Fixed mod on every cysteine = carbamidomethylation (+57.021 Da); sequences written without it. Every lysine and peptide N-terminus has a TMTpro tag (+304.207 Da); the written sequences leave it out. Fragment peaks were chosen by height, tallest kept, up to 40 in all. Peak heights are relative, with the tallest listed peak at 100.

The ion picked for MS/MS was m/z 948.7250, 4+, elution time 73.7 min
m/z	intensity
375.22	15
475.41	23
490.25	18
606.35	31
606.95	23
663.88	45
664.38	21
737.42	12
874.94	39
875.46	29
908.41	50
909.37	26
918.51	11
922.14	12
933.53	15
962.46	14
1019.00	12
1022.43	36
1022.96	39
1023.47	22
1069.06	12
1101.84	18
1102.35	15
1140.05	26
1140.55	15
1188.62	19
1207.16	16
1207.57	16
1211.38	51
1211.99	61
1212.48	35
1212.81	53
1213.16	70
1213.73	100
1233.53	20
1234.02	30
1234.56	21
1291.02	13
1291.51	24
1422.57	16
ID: KLVFDDFCDSSNVSNKDSSEDDISR [0.99]
Mass error: -1.8 ppm
Intensity explained: 45%
Bond coverage: 9 of 24
Source protein: ORC ubiquitin ligase 1 (OBI1, Q5W0B1)
Residues: 425-449
Measured neutral mass: 3790.871 Da
Order taken from the database: K1-V3, F4-D5, F7-D9, S11-N12, V13-D17, S18-D21, I23-R25
Fragment annotation:
375.22	15	y3
475.41	23	b3++
490.25	18	y4
606.35	31	b5++
606.95	23	?
663.88	45	b6++
664.38	21	?
737.42	12	b1 or b7++
874.94	39	b9++
875.46	29	?
908.41	50	y8
909.37	26	y8 iso1
918.51	11	b10++
922.14	12	?
933.53	15	?
962.46	14	b17+++ or b11++
1019.00	12	b12++
1022.43	36	?
1022.96	39	y16++
1023.47	22	?
1069.06	12	?
1101.84	18	b21+++
1102.35	15	?
1140.05	26	b22+++
1140.55	15	?
1188.62	19	?
1207.16	16	?
1207.57	16	?
1211.38	51	?
1211.99	61	b5
1212.48	35	?
1212.81	53	?
1213.16	70	?
1213.73	100	?
1233.53	20	?
1234.02	30	y19++
1234.56	21	?
1291.02	13	?
1291.51	24	y20++
1422.57	16	y22++

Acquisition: Organism of origin: Homo sapiens. Conditions of this sample: strain: Ramos; material: cells; extract: streptavidin enrichment of probe-labelled proteins (protein-directed ABPP); method: TMT multiplex, MS3, Orbitrap; multiplexed conditions: DMSO or competitors FWG-1A, FWG-1B, FWG-2A, FWG-2B (50 µM, 3 h) followed by alkyne probes FWG-3A, FWG-3B, FWG-4A, FWG-4B (10 µM, 1 h); fraction: 07. The proteins were cleaved with trypsin. Method used for fragmentation: CID. The fragment scans are low resolution (about ±0.5 m/z).